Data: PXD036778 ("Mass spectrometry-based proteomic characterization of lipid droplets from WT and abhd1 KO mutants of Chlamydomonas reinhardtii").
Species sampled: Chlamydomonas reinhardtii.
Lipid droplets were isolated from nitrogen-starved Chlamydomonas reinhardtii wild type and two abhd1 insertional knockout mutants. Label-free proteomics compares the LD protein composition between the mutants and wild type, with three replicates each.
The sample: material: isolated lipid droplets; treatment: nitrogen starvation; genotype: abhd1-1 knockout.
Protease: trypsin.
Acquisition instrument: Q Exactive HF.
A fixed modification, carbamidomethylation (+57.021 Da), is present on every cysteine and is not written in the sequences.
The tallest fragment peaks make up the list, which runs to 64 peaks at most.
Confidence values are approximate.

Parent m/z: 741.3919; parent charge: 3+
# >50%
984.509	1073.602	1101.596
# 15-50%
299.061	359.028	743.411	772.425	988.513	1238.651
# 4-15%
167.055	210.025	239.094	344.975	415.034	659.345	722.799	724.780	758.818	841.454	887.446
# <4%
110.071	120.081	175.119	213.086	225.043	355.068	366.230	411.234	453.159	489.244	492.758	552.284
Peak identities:
H immonium	110.071
F immonium	120.081
y_1	175.119
internal-PD	213.086
y_5	489.244
y_10^2+	492.758
y_11-H2O^2+	552.284
y_7	659.345
y_8	772.425
b_9	841.454
y_9	887.446
y_10	984.509
b_10	988.513
a_11	1073.602
b_11	1101.596
b_12	1238.651
Candidate sequences: {"(+42.01)-ASGSGLRVAFIHPDLGLGGAER": "90%"}
Modified residues: acetylation on the N-terminus
Molecular formula: C97H156N30O30
Precursor mass error: -2.9 ppm
Cleavages seen: 9 of 21
Protein match: Alpha-1,3/1,6-mannosyltransferase ALG2 (CHLRE_02g095147v5, A0A2K3E1V4)
Residues whose order the peaks leave open: A1-A9, G16-L17, G18-E21